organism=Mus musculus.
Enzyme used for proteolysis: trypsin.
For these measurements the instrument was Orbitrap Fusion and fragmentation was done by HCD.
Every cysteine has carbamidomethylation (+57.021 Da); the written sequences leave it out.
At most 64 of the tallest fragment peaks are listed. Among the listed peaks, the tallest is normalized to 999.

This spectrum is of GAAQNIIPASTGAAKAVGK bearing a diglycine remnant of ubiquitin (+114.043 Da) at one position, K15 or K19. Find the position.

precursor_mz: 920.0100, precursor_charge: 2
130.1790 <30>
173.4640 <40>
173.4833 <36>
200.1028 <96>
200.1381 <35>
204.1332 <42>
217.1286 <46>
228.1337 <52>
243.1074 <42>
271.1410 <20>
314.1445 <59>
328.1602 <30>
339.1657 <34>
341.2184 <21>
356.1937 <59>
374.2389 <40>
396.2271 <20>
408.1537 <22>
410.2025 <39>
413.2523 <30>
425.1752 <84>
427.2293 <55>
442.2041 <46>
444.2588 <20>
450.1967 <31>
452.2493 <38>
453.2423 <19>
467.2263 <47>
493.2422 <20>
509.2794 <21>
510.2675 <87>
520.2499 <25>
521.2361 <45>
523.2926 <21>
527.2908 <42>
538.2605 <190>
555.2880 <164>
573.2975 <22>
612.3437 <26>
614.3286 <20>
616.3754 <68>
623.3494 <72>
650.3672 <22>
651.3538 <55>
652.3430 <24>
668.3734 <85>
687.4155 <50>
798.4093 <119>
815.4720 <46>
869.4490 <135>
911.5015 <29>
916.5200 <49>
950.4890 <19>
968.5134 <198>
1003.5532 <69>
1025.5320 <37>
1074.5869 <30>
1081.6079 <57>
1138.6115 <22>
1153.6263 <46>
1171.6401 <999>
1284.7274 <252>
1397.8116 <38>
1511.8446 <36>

A fit to y2 at 204.1332 and y4 at 374.2389 is obtained with K15 and not with K19. The residue carrying it is K15: GAAQNIIPASTGAAK[+114.0429]AVGK.

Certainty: almost certain
Interpreted peaks: b3 at 200.1028, int NI-CO at 200.1381, y2 at 204.1332, int NI at 228.1337, int QN at 243.1074, int AAQ at 271.1410, int AQN at 314.1445, b4 at 328.1602, int NII at 341.2184, int QNI at 356.1937, y4 at 374.2389, int K[+114.0429]AV at 413.2523, b5-NH3 at 425.1752, int AQNI at 427.2293, b5 at 442.2041, a6 at 527.2908, b6-NH3 at 538.2605, b6 at 555.2880, y5 at 616.3754, b7-H2O at 650.3672, b7 at 668.3734, y6 at 687.4155, y8 at 815.4720, parent-NH3^2 at 911.5015, y9 at 916.5200, y10 at 1003.5532, y11 at 1074.5869, y12-H2O at 1153.6263, y12 at 1171.6401, y13 at 1284.7274, y14 at 1397.8116, y15 at 1511.8446